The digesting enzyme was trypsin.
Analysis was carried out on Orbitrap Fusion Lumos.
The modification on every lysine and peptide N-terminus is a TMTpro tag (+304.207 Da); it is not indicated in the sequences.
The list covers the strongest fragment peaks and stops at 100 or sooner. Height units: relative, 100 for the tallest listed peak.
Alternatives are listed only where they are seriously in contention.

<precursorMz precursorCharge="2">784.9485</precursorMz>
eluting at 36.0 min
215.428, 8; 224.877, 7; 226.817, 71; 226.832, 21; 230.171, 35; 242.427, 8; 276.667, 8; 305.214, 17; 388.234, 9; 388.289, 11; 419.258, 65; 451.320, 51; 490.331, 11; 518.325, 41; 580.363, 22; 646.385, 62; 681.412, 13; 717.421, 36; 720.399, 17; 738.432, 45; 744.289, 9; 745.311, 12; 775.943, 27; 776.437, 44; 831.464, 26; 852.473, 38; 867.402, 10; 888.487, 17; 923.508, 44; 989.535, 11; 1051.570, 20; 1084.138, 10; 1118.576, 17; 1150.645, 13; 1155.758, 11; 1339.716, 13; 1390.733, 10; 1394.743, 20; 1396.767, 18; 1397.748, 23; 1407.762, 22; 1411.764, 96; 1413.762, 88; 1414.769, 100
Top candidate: NVQANGTEK (firm)
Chemical formula: C54[13C]14H115N15[15N]4O22
Calculated monoisotopic mass: 1567.8815 Da
Explained intensity: 49%
Bond coverage: 8 of 8
Residues whose order the peaks leave open: none
Assignments:
451.320  y1
580.363  y2
681.412  y3
738.432  y4
852.473  y5
923.508  y6
1051.570  y7
1150.645  y8
419.258  b1
518.325  b2
646.385  b3
717.421  b4
831.464  b5
888.487  b6
989.535  b7
1118.576  b8
490.331  a2
775.943  parent-H2O++
776.437  parent-NH3++
305.214  intact tag